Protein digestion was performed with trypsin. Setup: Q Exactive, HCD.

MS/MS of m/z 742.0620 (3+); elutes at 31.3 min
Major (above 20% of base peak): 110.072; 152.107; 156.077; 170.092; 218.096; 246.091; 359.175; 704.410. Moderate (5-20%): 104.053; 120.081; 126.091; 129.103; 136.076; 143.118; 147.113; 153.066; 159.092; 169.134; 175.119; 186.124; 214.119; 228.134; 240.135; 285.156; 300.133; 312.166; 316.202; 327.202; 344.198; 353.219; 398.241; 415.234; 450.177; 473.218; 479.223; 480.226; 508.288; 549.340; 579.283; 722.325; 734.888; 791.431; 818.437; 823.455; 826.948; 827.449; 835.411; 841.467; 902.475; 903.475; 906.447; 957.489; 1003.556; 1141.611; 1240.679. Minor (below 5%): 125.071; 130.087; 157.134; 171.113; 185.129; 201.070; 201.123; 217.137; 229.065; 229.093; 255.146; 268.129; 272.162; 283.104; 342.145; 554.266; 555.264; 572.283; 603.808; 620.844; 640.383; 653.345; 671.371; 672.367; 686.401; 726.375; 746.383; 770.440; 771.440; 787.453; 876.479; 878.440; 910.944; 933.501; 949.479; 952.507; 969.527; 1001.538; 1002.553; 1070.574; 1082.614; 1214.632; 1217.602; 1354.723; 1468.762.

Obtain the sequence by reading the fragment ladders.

Since the precursor at m/z 742.0620 has charge 3+, its neutral mass is 2223.164 Da.

y ions, from the C-terminus, starting at water plus a proton (19.018):
y1 156.077: +137.059 = H
y2 255.146: +99.069 = V
y3 312.166: +57.020 = G
y? 508.288: +196.122 = perhaps P + V (order unknown)
y? 704.410: +196.122 = perhaps P + V (order unknown)
y? 841.467: +137.057 = H
y? 969.527: +128.060 = Q
y? 1082.614: +113.087 = L/I
y? 1240.679: +158.065 = perhaps A + S, or G + T (order unknown)
y? 1354.723: +114.044 = N
y? 1468.762: +114.039 = N
Intact peptide (MH+) less the final y ion: 755.41 = a gap (residues unknown)

The b series goes from the N-terminus, and its starting value is a proton (1.007):
b2 246.091: +245.084 = perhaps M + N (order unknown)
b3 359.175: +113.084 = L/I
b4 473.218: +114.043 = N
b5 572.283: +99.065 = V

The complement of y 1468.762 lies 184.13 from b 572.283: perhaps A + L/I (order unknown)

That gives {245.084}LNV{184.13}NN{158.065}LQH{196.122}{196.122}GVH; these steps do not settle the rest. I and L are not distinguished.

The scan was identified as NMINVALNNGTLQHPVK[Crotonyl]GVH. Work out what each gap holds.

245.084: NM, 245.083 by calculation
184.13: AL, 184.121 by calculation
158.065: GT, 158.069 by calculation
196.122: PV, 196.121 by calculation
196.122: K[Crotonyl], 196.121 by calculation
Peptide mass: 2223.158 Da (calculated).

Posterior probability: 0.90
Fragment assignments:
| m/z | ion |
|---|---|
| 156.077 | y1 |
| 255.146 | y2 |
| 312.166 | y3 |
| 508.288 | y4 |
| 704.410 | y6 |
| 841.467 | y7 |
| 969.527 | y8 |
| 1082.614 | y9 |
| 1240.679 | y11 |
| 620.844 | y11^2 |
| 1354.723 | y12 |
| 1468.762 | y13 |
| 734.888 | y13^2 |
| 791.431 | y14^2 |
| 826.948 | y15^2 |
| 876.479 | y16^2 |
| 933.501 | y17^2 |
| 246.091 | b2 |
| 359.175 | b3 |
| 473.218 | b4 |
| 572.283 | b5 |
| 344.198 | y6-NH3^2 |
| 952.507 | y8-NH3 |
| 726.375 | y13-NH3^2 |
| 818.437 | y15-NH3^2 |
| 229.065 | b2-NH3 |
| 342.145 | b3-NH3 |
| 555.264 | b5-NH3 |
| 218.096 | a2 |
| 143.118 | VA-CO internal |
| 157.134 | AL-CO internal |
| 171.113 | VA internal |
| 185.129 | AL internal |
| 186.124 | NV-CO internal |
| 214.119 | NV internal |
| 228.134 | IN internal |
| 229.093 | NN internal |
| 272.162 | GTL internal |
| 285.156 | NVA internal |
| 327.202 | INV internal |
| 353.219 | VK[Crotonyl]G internal |
| 398.241 | INVA internal |
| 549.340 | PVK[Crotonyl]GV internal |
| 104.053 | immonium M |
| 110.072 | immonium H |
| 827.449 | y15^2 13C |